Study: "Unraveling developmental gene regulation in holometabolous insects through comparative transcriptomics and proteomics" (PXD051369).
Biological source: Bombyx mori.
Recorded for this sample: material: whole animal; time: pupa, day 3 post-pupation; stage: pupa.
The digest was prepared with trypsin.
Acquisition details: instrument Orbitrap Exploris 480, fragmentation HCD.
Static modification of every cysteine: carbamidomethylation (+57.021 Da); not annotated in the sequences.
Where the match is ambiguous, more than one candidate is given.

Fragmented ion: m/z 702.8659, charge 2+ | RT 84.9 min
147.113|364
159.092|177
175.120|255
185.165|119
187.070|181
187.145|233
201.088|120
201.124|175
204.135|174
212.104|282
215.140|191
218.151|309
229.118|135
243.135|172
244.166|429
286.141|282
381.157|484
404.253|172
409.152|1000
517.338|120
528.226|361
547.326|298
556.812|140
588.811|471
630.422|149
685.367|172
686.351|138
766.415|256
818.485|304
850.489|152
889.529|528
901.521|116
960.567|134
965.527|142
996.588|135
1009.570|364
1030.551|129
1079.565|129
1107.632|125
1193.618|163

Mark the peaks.
147.113,y1 +K
218.151,y2 +A
404.253,y4 +SV
517.338,y5 +L
630.422,y6 +L
818.485,y8 +GM
965.527,y9 +M[Oxidation]
1079.565,y10 +N
588.811,y11 2+ +P
229.118,b2 +ID
901.521,y9-CH4SO
556.812,y11-CH4SO 2+
201.124,a2

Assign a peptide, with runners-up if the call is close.
IDPNM[Oxidation]GMLLSVAK
Posterior probability: 98%

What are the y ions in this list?
y1, y2, y4, y5, y6, y8, y9, y10 and y11.

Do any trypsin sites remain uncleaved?
None present.

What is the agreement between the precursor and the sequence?
By calculation the m/z is 702.8649, which means an error of +1.4 ppm.